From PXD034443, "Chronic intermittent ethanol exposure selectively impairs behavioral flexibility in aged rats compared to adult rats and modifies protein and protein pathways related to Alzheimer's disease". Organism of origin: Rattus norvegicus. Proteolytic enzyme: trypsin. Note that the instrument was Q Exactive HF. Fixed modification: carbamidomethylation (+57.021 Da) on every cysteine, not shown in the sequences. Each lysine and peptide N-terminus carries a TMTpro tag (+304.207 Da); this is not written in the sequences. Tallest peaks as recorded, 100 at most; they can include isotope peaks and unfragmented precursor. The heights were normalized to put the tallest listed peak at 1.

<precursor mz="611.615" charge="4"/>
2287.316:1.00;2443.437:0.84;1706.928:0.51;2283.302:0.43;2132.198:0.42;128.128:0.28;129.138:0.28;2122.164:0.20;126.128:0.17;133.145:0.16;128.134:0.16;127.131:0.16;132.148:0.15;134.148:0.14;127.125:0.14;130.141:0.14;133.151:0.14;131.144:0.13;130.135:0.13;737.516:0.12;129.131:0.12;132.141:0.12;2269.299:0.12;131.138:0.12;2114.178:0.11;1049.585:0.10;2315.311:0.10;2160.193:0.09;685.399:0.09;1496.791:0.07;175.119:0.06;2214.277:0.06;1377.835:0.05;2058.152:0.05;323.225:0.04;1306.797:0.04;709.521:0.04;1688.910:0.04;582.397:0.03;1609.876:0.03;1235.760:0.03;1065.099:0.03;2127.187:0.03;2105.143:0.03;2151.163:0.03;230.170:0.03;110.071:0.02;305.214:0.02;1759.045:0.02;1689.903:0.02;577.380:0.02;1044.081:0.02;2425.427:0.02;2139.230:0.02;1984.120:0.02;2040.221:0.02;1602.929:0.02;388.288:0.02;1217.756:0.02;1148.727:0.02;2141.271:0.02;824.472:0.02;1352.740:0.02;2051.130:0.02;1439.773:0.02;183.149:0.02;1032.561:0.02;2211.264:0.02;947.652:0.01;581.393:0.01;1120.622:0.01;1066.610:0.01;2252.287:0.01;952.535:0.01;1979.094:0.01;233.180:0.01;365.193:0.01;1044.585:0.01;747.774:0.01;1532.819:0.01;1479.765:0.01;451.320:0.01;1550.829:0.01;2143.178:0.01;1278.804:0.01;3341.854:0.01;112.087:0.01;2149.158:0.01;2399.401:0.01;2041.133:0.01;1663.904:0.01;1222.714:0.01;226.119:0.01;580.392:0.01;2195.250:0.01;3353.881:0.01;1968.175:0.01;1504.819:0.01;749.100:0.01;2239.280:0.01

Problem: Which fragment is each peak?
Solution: 175.119 [y1 +R]; 685.399 [y6]; 1066.610 [y9 +PQR]; 1352.740 [y13]; 1439.773 [y14 +S]; 1496.791 [y15 +G]; 1609.876 [y16 +L]; 1706.928 [y17 +P]; 737.516 [b1 +K]; 947.652 [b3 +PL]; 1148.727 [b6 +GSG]; 1235.760 [b7 +S]; 1306.797 [b8 +A]; 1377.835 [b9 +A]; 1759.045 [b12 +PQR]; 2040.221 [b15 +PIA]; 2141.271 [b16 +T]; 824.472 [y7-NH3]; 952.535 [y8-NH3]; 1049.585 [y9-NH3]; 1120.622 [y10-NH3]; 1479.765 [y15-NH3]; 1688.910 [y17-H2O]; 1217.756 [b7-H2O]; 2252.287 [b17-NH3]; 709.521 [a1]; 1278.804 [a8]; 2443.437 [precursor]; 112.087 [imm R-NH3]; 305.214 [tag ion]; 126.128 [reporter ion]; 127.125 [reporter ion]; 127.131 [reporter ion]; 128.128 [reporter ion]; 128.134 [reporter ion]; 129.131 [reporter ion]; 129.138 [reporter ion]; 130.135 [reporter ion]; 130.141 [reporter ion]; 131.138 [reporter ion]; 131.144 [reporter ion]; 132.141 [reporter ion]; 132.148 [reporter ion]; 133.145 [reporter ion]; 133.151 [reporter ion]; 134.148 [reporter ion]; 1689.903 [y17-H2O isotope]

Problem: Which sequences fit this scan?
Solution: KPLGSGSAAPQRPIATQR
How sure: 99%

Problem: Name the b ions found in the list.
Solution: b1, b3, b6, b7, b8, b9, b12, b15 and b16.

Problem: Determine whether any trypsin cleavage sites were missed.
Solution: None were missed.

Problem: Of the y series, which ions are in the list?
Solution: y1, y6, y9, y13, y14, y15, y16 and y17.

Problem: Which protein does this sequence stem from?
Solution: Microtubule-associated protein RP/EB family member 1 (Mapre1, Q66HR2), residues 151 to 168.